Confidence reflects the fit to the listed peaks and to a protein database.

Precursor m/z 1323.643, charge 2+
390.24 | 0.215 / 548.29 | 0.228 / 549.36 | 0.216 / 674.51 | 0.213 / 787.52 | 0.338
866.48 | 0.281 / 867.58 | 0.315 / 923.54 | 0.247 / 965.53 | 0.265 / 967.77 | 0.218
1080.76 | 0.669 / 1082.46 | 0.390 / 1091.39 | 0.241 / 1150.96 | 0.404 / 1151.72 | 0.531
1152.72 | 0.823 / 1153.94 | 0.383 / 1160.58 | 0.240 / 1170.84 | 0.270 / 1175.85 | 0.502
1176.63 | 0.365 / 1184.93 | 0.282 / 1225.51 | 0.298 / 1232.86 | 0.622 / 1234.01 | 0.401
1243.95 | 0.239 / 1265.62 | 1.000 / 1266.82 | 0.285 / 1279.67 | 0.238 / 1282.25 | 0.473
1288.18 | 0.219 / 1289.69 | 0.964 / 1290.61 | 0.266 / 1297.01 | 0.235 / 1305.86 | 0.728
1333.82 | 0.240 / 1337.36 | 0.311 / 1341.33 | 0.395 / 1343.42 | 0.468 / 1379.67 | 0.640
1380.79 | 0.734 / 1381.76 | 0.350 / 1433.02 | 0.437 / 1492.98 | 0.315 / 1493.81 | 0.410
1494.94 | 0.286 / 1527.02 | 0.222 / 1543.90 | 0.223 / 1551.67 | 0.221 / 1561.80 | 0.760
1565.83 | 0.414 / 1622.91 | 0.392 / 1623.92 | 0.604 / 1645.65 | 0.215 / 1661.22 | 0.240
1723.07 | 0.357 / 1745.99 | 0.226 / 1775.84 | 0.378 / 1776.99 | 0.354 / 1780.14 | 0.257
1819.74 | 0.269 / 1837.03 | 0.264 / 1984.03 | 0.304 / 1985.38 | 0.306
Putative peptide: LDEGDELVDVEVTGGESDLVIGTER (0.90)
Modifications: none; Elemental formula: C110H180N28O47; Matched intensity: 19%; Cleavages seen: 9 of 24; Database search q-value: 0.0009; Protein match: DNA gyrase subunit A (gyrA, A0A8T5CM16); Protein positions: 661-685; Taxon: Haloferax volcanii; Precursor neutral mass: 2645.271 Da; Order not fixed by the main ion series: L1-V8, G15-D18, V20-R25
Fragment matches:
1561.80,y15
1232.86,y12
1175.85,y11
1433.02,y14
1234.01,y12+i
1775.84,y17
1776.99,y17+i
787.52,y7
1661.22,y16
1333.82,y13
1543.90,y15-H2O
674.51,y6

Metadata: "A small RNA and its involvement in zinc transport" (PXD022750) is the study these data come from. The biological source of the sample is Haloferax volcanii. Cells lysed by sonication; cytosolic and membrane fractions separated by ultracentrifugation; 20 µg protein by 1D SDS-PAGE, 10 gel slices, in-gel trypsin digestion; C18 nano-LC (EASY-nLC II), 86 min gradient, LTQ Orbitrap Velos Pro, label-free. Conditions of this sample: strain: H66; genotype: wild type; material: cells; extract: cytosolic fraction; medium: Hv-Ca medium with uracil; time: exponential phase (OD650 0.6-0.74). The digest was prepared with trypsin. Run on LTQ Orbitrap Velos, fragmented with CID. Expect fragment mass errors of up to 0.5 m/z.